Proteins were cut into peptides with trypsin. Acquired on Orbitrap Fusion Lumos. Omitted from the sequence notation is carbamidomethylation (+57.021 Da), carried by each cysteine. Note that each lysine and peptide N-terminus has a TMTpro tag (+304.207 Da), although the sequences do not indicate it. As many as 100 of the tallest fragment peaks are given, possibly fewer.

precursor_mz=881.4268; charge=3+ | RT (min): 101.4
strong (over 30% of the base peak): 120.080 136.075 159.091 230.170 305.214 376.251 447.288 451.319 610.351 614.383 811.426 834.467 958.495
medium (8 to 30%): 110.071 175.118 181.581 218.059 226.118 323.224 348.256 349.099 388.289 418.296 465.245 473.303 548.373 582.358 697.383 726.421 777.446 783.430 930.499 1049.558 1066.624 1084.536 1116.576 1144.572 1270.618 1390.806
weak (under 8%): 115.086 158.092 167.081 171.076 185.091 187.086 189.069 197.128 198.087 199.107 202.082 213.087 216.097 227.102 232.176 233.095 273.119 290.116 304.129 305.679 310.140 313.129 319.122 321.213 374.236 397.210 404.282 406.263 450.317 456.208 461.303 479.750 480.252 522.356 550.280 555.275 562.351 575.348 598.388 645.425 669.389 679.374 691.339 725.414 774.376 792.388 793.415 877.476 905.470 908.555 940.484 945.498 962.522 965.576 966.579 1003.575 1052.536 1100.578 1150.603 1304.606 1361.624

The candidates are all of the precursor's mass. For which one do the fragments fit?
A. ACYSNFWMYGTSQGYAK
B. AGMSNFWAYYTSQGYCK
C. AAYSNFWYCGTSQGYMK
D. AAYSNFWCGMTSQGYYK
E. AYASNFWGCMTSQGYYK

Select D (AAYSNFWCGMTSQGYYK). The number of matched b and y ions is 3 for A, 3 for B, 10 for C, 16 for D and 14 for E.

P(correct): 99%
Ions assigned: 811.426 -> b_5 | 958.495 -> b_6 | 451.319 -> y_1 | 614.383 -> y_2 | 159.091 -> imm W | 120.080 -> imm F | 305.214 -> whole tag | 610.351 -> b_3 | 447.288 -> b_2 | 834.467 -> y_4 | 376.251 -> b_1 | 136.075 -> imm Y | 930.499 -> a_6 | 1144.572 -> b_7 | 697.383 -> b_4 | 348.256 -> a_1 | 777.446 -> y_3 | 218.059 -> int. CG | 349.099 -> int. CGM | 1049.558 -> y_6 | 1116.576 -> a_7 | 783.430 -> a_5 | 582.358 -> a_3 | 1361.624 -> b_9 | 216.097 -> int. SQ | 679.374 -> b_4-H2O | 793.415 -> b_5-H2O | 962.522 -> y_5 | 945.498 -> y_5-NH3 | 1150.603 -> y_7 | 290.116 -> int. GMT | 202.082 -> int. SN | 233.095 -> int. MT | 273.119 -> int. SQG | 940.484 -> b_6-H2O | 189.069 -> int. GM | 1304.606 -> b_8 | 198.087 -> int. SQ-H2O | 669.389 -> a_4